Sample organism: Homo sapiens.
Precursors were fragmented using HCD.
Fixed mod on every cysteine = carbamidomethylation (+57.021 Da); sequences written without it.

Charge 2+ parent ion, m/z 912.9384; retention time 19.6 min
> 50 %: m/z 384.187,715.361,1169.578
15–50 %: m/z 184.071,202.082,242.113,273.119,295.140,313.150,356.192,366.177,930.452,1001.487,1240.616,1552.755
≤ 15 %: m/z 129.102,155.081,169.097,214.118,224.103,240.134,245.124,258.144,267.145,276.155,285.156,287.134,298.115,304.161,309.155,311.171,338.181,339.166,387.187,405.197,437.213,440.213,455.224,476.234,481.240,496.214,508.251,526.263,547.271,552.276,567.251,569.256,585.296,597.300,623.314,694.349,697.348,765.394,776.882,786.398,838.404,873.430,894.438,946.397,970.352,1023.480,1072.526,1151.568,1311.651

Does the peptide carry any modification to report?
Yes, this peptide has carbamylation on the N-terminus.

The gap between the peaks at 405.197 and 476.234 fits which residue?
Observed difference: 71.037. Matching residue: alanine (A). Residue mass: 71.037.

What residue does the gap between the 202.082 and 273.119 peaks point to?
The distance between the peaks is 71.037, which fits the residue mass of alanine (A), 71.037.

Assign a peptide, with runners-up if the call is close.
[+43.0058]-SAAPGSAAPAAGSAPAAAEEK (99%)

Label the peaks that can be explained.
129.10 = y(1)-H2O, 155.08 = internal PG, 169.10 = internal AP, 184.07 = b(2)-H2O, 202.08 = b(2), 214.12 = internal AAA, 224.10 = internal PGS-H2O, 240.13 = internal AAP, 242.11 = internal PGS, 245.12 = a(3), 258.14 = y(2)-H2O, 273.12 = b(3), 276.16 = y(2), 287.13 = internal GSAA, 311.17 = internal AAPA, 313.15 = internal APGS, 384.19 = internal PGSAA, 387.19 = y(3)-H2O, 405.20 = y(3), 440.21 = internal PAAAE, 455.22 = internal PAAGSA, 476.23 = y(4), 481.24 = internal PGSAAP, 496.21 = b(6)-H2O, 547.27 = y(5), 567.25 = b(7)-H2O, 569.26 = internal PAAAEE, 585.30 = y(13)++, 697.35 = y(7)-H2O, 715.36 = y(7), 776.88 = y(18)++, 786.40 = y(8), 873.43 = y(9), 930.45 = y(10), 1001.49 = y(11), 1072.53 = y(12), 1151.57 = y(13)-H2O, 1169.58 = y(13), 1240.62 = y(14), 1311.65 = y(15), 1552.76 = y(18)

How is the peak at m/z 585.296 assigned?
m/z 585.296 is assigned as y(13)++, that is, the last 13 residues (PAAGSAPAAAEEK), charge 2+.

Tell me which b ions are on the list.
b2 and b3.